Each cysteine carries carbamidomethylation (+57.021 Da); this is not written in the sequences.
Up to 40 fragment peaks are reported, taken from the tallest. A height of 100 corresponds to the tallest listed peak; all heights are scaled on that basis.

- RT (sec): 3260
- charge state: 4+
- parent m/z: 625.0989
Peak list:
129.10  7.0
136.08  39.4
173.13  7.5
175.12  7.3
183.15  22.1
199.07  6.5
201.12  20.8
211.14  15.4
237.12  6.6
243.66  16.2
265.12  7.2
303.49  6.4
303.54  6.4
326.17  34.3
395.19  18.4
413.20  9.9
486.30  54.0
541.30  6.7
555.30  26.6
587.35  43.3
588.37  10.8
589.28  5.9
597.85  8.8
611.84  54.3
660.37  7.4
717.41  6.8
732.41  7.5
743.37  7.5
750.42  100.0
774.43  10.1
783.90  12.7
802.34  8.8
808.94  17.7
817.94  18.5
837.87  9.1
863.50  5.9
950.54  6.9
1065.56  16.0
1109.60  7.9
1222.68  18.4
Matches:
* NKKEDQPIGVIPIDSIYTPITR, probability 0.99
Monoisotopic mass: 2496.3588 Da
Precursor mass error: +3.1 ppm
Matched intensity: 83%
Bonds covered: 11 of 21
Source protein: DNA-directed RNA polymerase subunit alpha (rpoA, A0ABT6TAV5)
Location: 154-175
Order not shown by the fragments: N1-Q6, P7-V10, P19-T21
Assignments:
y1 +R: 175.12
y4 +PIT: 486.30
y4++: 243.66
y5 +T: 587.35
y6 +Y: 750.42
y7 +I: 863.50
y8 +S: 950.54
y9 +D: 1065.56
b6: 743.37
b10: 1109.60
b10++: 555.30
b11 +I: 1222.68
b11++: 611.84
b12++ +P: 660.37
b14++ +ID: 774.43
b15++ +S: 817.94
b15-H2O++: 808.94
internal SI-CO: 173.13
internal PI-CO: 183.15
internal SI: 201.12
internal PI: 211.14
internal YT-CO: 237.12
internal YT: 265.12
internal PID: 326.17
internal PIDS: 413.20
immonium Y: 136.08

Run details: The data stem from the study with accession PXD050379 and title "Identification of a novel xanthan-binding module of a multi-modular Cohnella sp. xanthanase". Sample: Cohnella sp. The sample: strain: 56 VKM B-36720; genome: JAZDQE000000000; material: culture supernatant (secretome); extract: in-gel tryptic digest. Digestion protease: trypsin. Which instrument and fragmentation? Q Exactive HF and HCD.